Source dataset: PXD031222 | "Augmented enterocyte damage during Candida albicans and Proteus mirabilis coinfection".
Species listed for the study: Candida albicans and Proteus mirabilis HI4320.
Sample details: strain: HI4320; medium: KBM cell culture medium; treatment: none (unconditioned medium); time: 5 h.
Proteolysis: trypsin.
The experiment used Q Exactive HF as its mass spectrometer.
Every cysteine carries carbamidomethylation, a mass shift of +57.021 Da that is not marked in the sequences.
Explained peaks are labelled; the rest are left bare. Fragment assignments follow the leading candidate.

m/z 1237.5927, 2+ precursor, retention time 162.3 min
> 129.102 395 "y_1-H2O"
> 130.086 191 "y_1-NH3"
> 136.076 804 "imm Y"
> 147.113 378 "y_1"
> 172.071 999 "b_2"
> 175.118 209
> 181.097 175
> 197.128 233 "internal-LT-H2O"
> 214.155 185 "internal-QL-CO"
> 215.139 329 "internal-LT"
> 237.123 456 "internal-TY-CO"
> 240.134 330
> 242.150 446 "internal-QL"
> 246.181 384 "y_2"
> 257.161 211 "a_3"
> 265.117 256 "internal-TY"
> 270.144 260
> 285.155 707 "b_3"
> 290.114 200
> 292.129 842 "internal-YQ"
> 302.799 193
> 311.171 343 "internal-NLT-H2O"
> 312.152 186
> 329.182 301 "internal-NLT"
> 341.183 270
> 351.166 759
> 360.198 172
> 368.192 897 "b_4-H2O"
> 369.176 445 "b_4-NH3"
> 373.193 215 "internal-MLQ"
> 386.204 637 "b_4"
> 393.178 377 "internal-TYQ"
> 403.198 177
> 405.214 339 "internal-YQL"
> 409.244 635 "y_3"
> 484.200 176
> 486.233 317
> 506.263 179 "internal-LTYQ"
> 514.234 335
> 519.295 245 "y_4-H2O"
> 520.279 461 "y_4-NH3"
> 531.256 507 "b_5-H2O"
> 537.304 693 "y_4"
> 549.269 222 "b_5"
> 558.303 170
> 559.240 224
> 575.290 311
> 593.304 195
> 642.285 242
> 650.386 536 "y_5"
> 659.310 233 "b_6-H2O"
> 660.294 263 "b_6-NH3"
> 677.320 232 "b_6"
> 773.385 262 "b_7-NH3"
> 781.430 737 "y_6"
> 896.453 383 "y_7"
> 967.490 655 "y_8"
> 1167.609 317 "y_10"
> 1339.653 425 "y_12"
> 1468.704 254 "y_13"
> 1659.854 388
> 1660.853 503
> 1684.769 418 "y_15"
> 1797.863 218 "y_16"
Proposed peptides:
1) GNLTYQLSEEGDTVADMLQYVK, probability 99%
Calculated mass: 2473.1683 Da | Precursor mass error: +1.0 ppm | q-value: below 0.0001 | Source protein: Biosynthetic arginine decarboxylase (speA, B4F1A4) | Precursor neutral mass: 2473.171 Da